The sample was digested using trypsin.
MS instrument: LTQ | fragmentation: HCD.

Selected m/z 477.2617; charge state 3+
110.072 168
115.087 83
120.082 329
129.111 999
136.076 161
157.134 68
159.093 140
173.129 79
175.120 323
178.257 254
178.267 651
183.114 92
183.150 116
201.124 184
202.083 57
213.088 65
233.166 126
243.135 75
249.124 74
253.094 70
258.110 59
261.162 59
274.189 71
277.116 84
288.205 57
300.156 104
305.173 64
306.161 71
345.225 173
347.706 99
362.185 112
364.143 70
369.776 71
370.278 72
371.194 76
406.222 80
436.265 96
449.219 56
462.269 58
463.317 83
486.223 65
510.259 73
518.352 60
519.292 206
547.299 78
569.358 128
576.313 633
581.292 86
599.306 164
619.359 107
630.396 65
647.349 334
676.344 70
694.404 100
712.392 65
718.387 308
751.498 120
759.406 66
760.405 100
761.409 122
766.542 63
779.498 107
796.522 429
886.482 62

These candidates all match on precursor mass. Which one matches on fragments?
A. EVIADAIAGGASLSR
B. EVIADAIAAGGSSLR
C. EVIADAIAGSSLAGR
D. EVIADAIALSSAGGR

(B)
Matched b and y ions per candidate: 6 for A, 9 for B, 5 for C and 5 for D.

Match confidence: 0.99
Interpreted peaks: 175.120 y1, 201.124 a2, 202.083 GGS internal, 258.110 ADA internal, 288.205 y2, 300.156 IAD internal, 371.194 IADA internal, 462.269 y4, 510.259 b5-H2O, 519.292 y5, 576.313 y6, 581.292 b6-H2O, 599.306 b6, 647.349 y7, 712.392 b7, 718.387 y8